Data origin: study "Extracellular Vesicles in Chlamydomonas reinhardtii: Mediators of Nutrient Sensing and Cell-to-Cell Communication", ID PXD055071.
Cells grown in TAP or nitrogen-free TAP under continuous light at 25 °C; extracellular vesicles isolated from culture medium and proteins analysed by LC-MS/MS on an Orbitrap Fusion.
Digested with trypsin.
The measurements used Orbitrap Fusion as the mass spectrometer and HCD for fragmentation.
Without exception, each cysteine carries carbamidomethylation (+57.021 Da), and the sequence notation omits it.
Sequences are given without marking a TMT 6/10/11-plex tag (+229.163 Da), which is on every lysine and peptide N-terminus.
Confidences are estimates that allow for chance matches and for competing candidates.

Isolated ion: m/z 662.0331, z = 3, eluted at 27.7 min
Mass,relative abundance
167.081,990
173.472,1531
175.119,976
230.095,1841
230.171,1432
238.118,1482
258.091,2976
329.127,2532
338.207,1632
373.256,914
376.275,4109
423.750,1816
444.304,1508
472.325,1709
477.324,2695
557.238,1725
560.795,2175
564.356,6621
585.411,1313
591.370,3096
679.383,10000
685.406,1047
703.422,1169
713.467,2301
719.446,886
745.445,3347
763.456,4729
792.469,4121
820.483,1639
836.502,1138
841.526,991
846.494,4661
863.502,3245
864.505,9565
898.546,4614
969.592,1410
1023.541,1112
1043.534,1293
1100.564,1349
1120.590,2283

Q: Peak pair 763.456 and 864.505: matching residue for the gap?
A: The spacing of 101.049 matches threonine (T), whose residue mass is 101.048.

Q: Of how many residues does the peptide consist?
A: The peptide is 14 residues long.

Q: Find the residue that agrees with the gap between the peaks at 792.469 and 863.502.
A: The observed gap, 71.033, agrees with the residue mass of alanine (A), 71.037.

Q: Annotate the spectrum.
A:
230.095,internal PC-CO
230.171,whole tag
258.091,internal PC
329.127,internal PCA
376.275,y1
444.304,b2
477.324,y2
557.238,internal PCALD
560.795,y8 2+
564.356,y3
591.370,b3
679.383,y4
745.445,b5-H2O
763.456,b5
792.469,y5
846.494,b6-H2O
863.502,y6
864.505,b6
1023.541,y7
1120.590,y8

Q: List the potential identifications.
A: TLFATTPCALDSTK - very strong

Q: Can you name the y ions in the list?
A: y1, y2, y3, y4, y5, y6, y7 and y8.

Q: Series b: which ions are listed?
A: b2, b3, b5 and b6.